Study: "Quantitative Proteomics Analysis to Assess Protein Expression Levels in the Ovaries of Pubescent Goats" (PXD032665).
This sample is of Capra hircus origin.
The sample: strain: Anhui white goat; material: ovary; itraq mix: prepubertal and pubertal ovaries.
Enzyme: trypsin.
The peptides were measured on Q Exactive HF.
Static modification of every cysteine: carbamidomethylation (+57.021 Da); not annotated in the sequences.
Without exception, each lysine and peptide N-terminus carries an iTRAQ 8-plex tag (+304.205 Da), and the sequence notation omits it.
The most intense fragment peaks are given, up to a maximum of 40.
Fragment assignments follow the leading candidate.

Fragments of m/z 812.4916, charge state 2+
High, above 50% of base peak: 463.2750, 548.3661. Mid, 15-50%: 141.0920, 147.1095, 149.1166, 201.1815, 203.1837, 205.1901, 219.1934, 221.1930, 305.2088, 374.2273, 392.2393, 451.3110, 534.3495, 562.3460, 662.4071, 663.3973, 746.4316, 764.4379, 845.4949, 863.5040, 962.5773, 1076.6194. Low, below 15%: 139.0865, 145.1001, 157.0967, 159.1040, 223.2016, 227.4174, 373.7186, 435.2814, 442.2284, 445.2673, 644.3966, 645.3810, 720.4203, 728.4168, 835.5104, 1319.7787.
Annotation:
- 305.2088: intact tag
- 392.2393: b1
- 435.2814: a2
- 445.2673: b2-H2O
- 451.3110: y1
- 463.2750: b2
- 534.3495: a3
- 548.3661: y2
- 562.3460: b3
- 644.3966: y3-H2O
- 645.3810: b4-H2O
- 662.4071: y3
- 663.3973: b4
- 746.4316: b5-H2O
- 764.4379: b5
- 835.5104: a6
- 845.4949: b6-H2O
- 863.5040: b6
- 962.5773: b7
- 1076.6194: b8
Top candidate: SAVTTVVNPK (almost certain)
Monoisotopic mass: 1622.9817 Da
Matched intensity: 61%
Precursor neutral mass: 1622.969 Da
Order taken from the database: none